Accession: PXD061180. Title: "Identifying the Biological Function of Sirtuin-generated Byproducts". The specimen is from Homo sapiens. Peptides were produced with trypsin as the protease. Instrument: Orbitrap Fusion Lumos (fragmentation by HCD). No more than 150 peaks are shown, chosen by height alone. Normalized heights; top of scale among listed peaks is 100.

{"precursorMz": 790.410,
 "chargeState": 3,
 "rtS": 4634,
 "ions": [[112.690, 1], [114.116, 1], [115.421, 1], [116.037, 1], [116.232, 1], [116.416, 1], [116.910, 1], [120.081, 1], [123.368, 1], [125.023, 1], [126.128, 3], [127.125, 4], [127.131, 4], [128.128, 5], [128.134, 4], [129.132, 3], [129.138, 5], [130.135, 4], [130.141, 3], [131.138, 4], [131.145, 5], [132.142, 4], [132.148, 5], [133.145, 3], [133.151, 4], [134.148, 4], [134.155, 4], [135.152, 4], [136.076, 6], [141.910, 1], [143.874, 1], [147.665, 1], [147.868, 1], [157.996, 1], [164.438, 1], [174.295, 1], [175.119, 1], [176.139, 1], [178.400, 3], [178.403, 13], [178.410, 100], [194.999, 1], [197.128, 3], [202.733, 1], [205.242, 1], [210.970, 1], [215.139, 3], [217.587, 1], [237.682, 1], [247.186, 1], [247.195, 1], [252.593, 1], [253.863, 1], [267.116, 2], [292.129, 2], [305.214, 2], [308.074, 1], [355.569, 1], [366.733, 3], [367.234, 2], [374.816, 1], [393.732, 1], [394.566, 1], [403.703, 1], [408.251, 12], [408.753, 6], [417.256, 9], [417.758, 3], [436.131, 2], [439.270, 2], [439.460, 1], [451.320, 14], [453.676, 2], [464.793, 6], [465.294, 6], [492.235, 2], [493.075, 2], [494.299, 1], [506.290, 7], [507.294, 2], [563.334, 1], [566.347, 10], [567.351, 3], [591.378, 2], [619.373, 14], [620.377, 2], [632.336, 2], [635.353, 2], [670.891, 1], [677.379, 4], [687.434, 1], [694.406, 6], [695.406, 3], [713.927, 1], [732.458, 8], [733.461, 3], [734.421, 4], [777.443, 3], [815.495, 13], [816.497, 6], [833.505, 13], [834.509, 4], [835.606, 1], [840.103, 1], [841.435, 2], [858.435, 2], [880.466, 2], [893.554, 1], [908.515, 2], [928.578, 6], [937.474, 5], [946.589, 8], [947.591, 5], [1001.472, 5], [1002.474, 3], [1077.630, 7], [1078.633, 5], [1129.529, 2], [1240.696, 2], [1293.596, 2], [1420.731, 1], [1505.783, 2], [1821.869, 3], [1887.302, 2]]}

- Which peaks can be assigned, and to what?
  reporter at 126.128, reporter at 127.125, reporter at 127.131, reporter at 128.128, reporter at 128.134, reporter at 129.132, reporter at 129.138, reporter at 130.135, reporter at 130.141, reporter at 131.138, reporter at 131.145, reporter at 132.142, reporter at 132.148, reporter at 133.145, reporter at 133.151, reporter at 134.148, reporter at 134.155, reporter at 135.152, imm Y at 136.076, tag ion at 305.214, int QC(cam)M(ox) at 436.131, y1 at 451.320, y5-18^2+ at 492.235, b2 at 506.290, b2 isotope at 507.294, y2 at 566.347, y2 isotope at 567.351, a3 at 591.378, b3 at 619.373, b3 isotope at 620.377, y3-17 at 677.379, y3 at 694.406, y3 isotope at 695.406, b4 at 732.458, b4 isotope at 733.461, y4-64 at 777.443, b5-18 at 815.495, b5-18 isotope at 816.497, b5 at 833.505, b5 isotope at 834.509, y4 at 841.435, b6-18 at 928.578, y5-64 at 937.474, b6 at 946.589, b6 isotope at 947.591, y5 at 1001.472, y5 isotope at 1002.474, b7 at 1077.630, b7 isotope at 1078.633, y6 at 1129.529, b8 at 1240.696

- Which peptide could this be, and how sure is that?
  1. (tmtpro)-SNILTLMYQC(cam)M(ox)QDK(tmtpro) - 99%

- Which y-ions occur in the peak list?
  y1, y2, y3, y4, y5 and y6.